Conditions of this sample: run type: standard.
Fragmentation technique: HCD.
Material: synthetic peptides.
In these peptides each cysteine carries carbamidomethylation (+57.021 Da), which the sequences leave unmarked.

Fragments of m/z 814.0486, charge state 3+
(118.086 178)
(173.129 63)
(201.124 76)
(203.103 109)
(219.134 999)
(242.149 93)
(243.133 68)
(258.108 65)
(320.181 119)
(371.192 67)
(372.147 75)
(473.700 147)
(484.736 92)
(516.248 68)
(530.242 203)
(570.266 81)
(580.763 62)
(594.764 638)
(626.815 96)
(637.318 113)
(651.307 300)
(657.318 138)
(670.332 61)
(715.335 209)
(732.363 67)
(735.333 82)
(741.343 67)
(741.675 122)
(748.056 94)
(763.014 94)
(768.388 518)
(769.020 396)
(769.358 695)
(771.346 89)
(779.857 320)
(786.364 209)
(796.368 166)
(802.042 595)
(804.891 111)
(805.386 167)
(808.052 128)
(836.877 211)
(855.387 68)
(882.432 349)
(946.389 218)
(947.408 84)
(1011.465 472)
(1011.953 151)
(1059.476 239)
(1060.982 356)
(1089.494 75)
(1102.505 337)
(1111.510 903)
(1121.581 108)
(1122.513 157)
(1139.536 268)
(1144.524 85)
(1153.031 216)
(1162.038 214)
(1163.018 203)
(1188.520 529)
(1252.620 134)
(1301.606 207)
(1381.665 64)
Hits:
1. EREEIECIEIQENPDHVTTV: secure
PTMs: only the fixed ones | Calculated mass: 2439.1224 Da | Mass error: +0.6 ppm | Matched intensity: 68% | Cleavages seen: 12 of 19 | Residues whose order the peaks leave open: E1-I5, P14-V17
Fragment assignments: 118.09 y1, 219.13 y2, 320.18 y3, 768.39 y7, 882.43 y8, 1139.54 y10, 570.27 y10^2, 1252.62 y11, 626.82 y11^2, 1381.67 y12, 657.32 b5, 786.36 b6, 946.39 b7, 473.70 b7^2, 1059.48 b8, 530.24 b8^2, 1188.52 b9, 594.76 b9^2, 1301.61 b10, 651.31 b10^2, 715.34 b11^2, 779.86 b12^2, 836.88 b13^2, 1060.98 b17^2, 1111.51 b18^2, 1162.04 b19^2, 201.12 y2-H2O, 1122.51 y10-NH3, 771.35 b12-NH3^2, 1102.51 b18-H2O^2, 1153.03 b19-H2O^2, 808.05 parent-H2O^3, 203.10 internal TT, 242.15 internal IQ, 243.13 internal EI, 258.11 internal QE, 371.19 internal EIQ, 516.25 internal IECI